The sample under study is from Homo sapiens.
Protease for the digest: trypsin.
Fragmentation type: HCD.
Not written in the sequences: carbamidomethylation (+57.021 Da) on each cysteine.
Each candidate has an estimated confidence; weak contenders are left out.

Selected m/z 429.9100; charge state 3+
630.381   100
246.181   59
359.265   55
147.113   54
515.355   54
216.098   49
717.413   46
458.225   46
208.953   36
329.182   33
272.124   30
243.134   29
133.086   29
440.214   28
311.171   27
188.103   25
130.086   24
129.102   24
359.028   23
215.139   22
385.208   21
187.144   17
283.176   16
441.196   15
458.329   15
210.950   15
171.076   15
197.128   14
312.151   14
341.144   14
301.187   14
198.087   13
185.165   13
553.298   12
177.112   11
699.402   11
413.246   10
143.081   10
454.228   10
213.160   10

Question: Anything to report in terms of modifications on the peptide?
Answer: Yes, this peptide has deamidation on N7.

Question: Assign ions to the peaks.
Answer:
y6+ 630.381
y2+ 246.181
y3+ 359.265
y1+ 147.113
y5+ 515.355
b2+ 216.098
y7+ 717.413
b4+ 458.225
b3+ 329.182
int(N[+0.9840]GV) 272.124
int(LE) 243.134
b4-H2O+ 440.214
b3-H2O+ 311.171
a2+ 188.103
y1-NH3+ 130.086
y1-H2O+ 129.102
int(TL) 215.139
int(N[+0.9840]GVI) 385.208
int(TL-CO) 187.144
b4-NH3+ 441.196
y4+ 458.329
int(TL-H2O) 197.128
b3-NH3+ 312.151
a3+ 301.187
b2-H2O+ 198.087
int(VI-CO) 185.165
b5-H2O+ 553.298
y7-H2O+ 699.402
int(VI) 213.160

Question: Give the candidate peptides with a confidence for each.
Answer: NTLELSN[+0.9840]GVIVK
Reliability: 99%